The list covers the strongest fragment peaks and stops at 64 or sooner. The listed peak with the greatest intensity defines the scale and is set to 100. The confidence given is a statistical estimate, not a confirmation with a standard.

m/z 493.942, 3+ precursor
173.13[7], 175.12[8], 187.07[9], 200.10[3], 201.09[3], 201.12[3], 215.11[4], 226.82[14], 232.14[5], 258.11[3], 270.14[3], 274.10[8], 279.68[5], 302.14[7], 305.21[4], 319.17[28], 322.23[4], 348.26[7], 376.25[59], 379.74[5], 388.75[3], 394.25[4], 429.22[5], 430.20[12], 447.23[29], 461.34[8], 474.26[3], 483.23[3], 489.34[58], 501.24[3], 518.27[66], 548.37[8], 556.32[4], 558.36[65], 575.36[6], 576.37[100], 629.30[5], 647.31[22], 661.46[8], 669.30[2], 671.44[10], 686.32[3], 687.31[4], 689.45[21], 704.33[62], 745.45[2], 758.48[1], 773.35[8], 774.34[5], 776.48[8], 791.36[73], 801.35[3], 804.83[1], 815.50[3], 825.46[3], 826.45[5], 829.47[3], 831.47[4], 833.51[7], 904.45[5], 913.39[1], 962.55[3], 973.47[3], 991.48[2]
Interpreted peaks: 175.12 -> y1, 232.14 -> y2, 319.17 -> y3, 447.23 -> y4, 518.27 -> y5, 647.31 -> y6, 704.33 -> y7, 791.36 -> y8, 904.45 -> y9, 991.48 -> y10, 376.25 -> b1, 489.34 -> b2, 576.37 -> b3, 689.45 -> b4, 776.48 -> b5, 833.51 -> b6, 962.55 -> b7, 215.11 -> y2-NH3, 302.14 -> y3-NH3, 429.22 -> y4-H2O, 430.20 -> y4-NH3, 501.24 -> y5-NH3, 629.30 -> y6-H2O, 686.32 -> y7-H2O, 687.31 -> y7-NH3, 773.35 -> y8-H2O, 774.34 -> y8-NH3, 973.47 -> y10-H2O, 558.36 -> b3-H2O, 671.44 -> b4-H2O, 758.48 -> b5-H2O, 815.50 -> b6-H2O, 348.26 -> a1, 461.34 -> a2, 548.37 -> a3, 661.46 -> a4, 173.13 -> internal IS-CO, 187.07 -> internal GE, 200.10 -> internal AQ, 201.09 -> internal EA, 201.12 -> internal IS, 258.11 -> internal GEA, 274.10 -> internal SGE, 305.21 -> tag ion
Assignment: [+304.2071]-AISLSGEAQSGR
Chance of being right: 99%
Mods: a TMTpro tag on the N-terminus | Molecular formula: C55[13C]7H107N17[15N]2O22 | Theoretical neutral mass: 1478.8014 Da | Matched intensity: 91% | Order taken from the database: none

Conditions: Protease used: trypsin. The mass spectrometer was Orbitrap Fusion Lumos.